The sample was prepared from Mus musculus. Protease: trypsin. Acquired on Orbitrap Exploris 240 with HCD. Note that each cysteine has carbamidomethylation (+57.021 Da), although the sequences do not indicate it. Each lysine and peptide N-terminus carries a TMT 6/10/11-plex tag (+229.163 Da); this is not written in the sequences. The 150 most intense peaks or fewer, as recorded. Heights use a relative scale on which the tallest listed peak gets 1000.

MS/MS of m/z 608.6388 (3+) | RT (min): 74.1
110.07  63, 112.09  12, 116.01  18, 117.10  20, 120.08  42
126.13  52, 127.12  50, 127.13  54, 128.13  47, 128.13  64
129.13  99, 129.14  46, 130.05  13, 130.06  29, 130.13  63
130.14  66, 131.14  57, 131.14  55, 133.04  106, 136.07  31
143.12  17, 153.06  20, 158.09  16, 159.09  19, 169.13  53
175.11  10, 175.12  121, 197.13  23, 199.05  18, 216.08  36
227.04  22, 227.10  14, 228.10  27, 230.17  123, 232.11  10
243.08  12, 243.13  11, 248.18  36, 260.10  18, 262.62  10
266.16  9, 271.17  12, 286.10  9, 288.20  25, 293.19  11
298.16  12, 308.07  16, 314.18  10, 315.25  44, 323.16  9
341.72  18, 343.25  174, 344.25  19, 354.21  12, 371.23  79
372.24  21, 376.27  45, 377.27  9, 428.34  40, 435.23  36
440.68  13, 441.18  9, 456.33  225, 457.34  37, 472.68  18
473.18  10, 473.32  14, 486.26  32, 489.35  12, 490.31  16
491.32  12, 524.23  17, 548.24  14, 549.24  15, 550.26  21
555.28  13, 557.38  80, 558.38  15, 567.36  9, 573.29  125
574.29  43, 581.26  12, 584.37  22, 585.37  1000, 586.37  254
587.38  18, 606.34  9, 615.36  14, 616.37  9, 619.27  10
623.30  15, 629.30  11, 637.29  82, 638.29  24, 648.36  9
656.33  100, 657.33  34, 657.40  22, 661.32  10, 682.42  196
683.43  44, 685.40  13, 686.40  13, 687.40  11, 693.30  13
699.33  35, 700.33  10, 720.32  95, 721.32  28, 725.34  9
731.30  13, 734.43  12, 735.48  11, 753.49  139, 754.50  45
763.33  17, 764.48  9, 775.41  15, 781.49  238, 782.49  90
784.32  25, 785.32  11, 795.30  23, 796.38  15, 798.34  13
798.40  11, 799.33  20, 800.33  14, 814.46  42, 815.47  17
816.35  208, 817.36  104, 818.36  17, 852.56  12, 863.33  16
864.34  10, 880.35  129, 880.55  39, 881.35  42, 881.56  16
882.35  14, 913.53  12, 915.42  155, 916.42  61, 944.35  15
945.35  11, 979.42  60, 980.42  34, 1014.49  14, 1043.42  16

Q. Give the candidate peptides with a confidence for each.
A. LLEPVVCM[Oxidation]SDM[Oxidation]LR
Assignment confidence: very strong

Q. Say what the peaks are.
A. immonium R-17 (112.09); reporter ion (126.13); reporter ion (127.12); reporter ion (127.13); reporter ion (128.13); reporter ion (128.13); reporter ion (129.13); reporter ion (129.14); reporter ion (130.13); reporter ion (130.14); reporter ion (131.14); reporter ion (131.14); immonium C(cam) (133.04); y1-17 (158.09); int. PV-28 (169.13); y1 (175.12); int. PV (197.13); int. EP (227.10); cleaved tag (230.17); int. VC-28 (232.11); int. LE (243.13); int. VC (260.10); y2-17 (271.17); y2 (288.20); int. CM[Oxidation] (308.07); a1 (315.25); b1 (343.25); b1+i (344.25); y3-64 (371.23); y3-64+i (372.24); a2 (428.34); y3 (435.23); y7-64(2+) (440.68); y7-64(2+)+i (441.18); b2 (456.33); b2+i (457.34); y7(2+) (472.68); y7(2+)+i (473.18); y4-64 (486.26); y4 (550.26); a3 (557.38); a3+i (558.38); b3-18 (567.36); y5-64 (573.29); y5-64+i (574.29); b3 (585.37); b3+i (586.37); b3+2i (587.38); y5-18 (619.27); y5 (637.29); y5+i (638.29); b4 (682.42); b4+i (683.43); y6-64 (720.32); y6-64+i (721.32); a5 (753.49); a5+i (754.50); b5 (781.49); b5+i (782.49); y6 (784.32); y6+i (785.32); a6 (852.56); y7-64 (880.35); b6 (880.55); y7-64+i (881.35); b6+i (881.56); y7-64+2i (882.35); y7 (944.35); y7+i (945.35); y8-64 (979.42); y8-64+i (980.42); y8 (1043.42)

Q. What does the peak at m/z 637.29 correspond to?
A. The m/z 637.29 peak is y5, meaning the last 5 residues (SDMLR), charge 1+.

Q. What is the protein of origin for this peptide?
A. Vacuolar protein sorting-associated protein 4A (Vps4a, Q8VEJ9), residues 397 to 409.

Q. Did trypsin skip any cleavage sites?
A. Zero.

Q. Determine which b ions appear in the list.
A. b1, b2, b3, b4, b5 and b6.